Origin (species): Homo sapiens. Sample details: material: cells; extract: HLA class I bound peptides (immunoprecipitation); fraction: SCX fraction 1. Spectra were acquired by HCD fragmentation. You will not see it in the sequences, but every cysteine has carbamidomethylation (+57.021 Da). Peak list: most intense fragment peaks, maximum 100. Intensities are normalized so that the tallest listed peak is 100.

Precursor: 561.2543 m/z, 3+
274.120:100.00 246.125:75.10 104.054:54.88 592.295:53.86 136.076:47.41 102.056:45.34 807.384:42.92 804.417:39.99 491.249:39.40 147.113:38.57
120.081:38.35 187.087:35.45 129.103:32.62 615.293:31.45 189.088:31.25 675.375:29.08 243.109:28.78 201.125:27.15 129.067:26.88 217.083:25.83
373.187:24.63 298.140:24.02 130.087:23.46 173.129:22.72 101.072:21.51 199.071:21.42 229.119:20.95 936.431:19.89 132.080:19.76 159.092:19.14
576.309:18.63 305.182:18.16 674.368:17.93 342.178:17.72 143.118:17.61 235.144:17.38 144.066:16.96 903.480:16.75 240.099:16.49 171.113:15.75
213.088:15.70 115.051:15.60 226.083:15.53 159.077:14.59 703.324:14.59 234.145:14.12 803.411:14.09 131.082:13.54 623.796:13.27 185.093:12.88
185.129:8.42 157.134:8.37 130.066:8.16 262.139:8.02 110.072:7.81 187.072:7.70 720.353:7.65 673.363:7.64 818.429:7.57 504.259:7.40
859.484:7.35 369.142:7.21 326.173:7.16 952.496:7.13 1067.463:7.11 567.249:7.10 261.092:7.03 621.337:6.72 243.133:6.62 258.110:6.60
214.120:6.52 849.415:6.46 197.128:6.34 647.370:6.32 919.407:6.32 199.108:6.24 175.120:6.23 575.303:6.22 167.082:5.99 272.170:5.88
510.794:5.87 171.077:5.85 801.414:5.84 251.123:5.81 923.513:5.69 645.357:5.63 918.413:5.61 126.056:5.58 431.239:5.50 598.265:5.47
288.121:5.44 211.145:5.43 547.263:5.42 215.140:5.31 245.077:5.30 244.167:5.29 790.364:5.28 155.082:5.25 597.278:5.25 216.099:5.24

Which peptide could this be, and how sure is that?
SWVNQMESQTGEASK
Assignment confidence: high

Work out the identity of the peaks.
y1 147.113, y2 234.145, y3 305.182, y5 491.249, y5^2+ 246.125, y6 592.295, y7 720.353, y8 807.384, y9 936.431, y10 1067.463, y11^2+ 598.265, b2 274.120, b3 373.187, b5 615.293, y1-18 129.103, y1-17 130.087, y7-17 703.324, y8-17 790.364, y9-18 918.413, y9-17 919.407, b5-18 597.278, int(GEA-18) 240.099, int(GEA) 258.110, int(TGE) 288.121, int(VNQ) 342.178, immonium Q 101.072, immonium E 102.056, immonium M 104.054, immonium W 159.092

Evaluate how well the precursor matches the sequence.
Using the theoretical m/z of 561.2544, one obtains an error of -0.2 ppm.

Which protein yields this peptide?
Ras GTPase-activating-like protein IQGAP1 (IQGAP1, P46940), residues 1097 to 1111.

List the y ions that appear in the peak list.
y1, y2, y3, y5, y6, y7, y8, y9, y10 and y11.

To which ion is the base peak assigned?
The peak at m/z 274.120 is assigned to b2, which represents the first 2 residues (SW), charge 1+.